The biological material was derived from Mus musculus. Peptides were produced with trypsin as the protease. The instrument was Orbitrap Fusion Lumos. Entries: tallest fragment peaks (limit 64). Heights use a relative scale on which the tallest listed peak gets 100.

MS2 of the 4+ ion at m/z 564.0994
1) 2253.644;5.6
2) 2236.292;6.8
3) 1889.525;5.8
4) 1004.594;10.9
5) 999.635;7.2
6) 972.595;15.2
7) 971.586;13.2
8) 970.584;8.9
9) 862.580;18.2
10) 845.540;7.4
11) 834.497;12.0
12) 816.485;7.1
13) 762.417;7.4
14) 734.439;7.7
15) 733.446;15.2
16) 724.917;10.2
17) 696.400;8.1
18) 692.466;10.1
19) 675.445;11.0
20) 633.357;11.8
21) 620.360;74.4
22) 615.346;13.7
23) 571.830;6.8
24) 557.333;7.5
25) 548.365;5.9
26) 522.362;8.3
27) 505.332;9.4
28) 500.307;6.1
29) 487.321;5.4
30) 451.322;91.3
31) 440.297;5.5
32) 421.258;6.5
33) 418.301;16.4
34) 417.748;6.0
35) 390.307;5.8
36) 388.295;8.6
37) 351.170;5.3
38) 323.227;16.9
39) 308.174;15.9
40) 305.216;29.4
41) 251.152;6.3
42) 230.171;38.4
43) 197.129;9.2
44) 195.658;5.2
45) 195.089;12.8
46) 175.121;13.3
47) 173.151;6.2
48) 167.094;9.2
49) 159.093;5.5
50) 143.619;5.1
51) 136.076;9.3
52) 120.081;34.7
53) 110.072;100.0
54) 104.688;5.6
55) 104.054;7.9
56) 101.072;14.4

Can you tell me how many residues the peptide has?
15 residues in total.

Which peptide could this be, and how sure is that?
(+304.21)-ISDLTLGHLHGLQLK(+304.21) (prob. 99%)

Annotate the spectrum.
451.322 = y1, 692.466 = y3, 862.580 = y5, 999.635 = y6, 418.301 = b1, 505.332 = b2, 620.360 = b3, 733.446 = b4, 834.497 = b5, 1004.594 = b7, 696.400 = b10(2+), 724.917 = b11(2+), 675.445 = y3-17, 845.540 = y5-17, 487.321 = b2-18, 816.485 = b5-18, 390.307 = a1, 167.094 = int(GH-28), 195.089 = int(GH), 251.152 = int(HL), 308.174 = int(LGH), 421.258 = int(LGHL), 101.072 = Imm-Q, 110.072 = Imm-H, 305.216 = whole tag

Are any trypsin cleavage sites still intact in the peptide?
Missed sites: 0.

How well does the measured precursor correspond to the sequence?
Expected m/z 564.0948; deviation +8.1 ppm.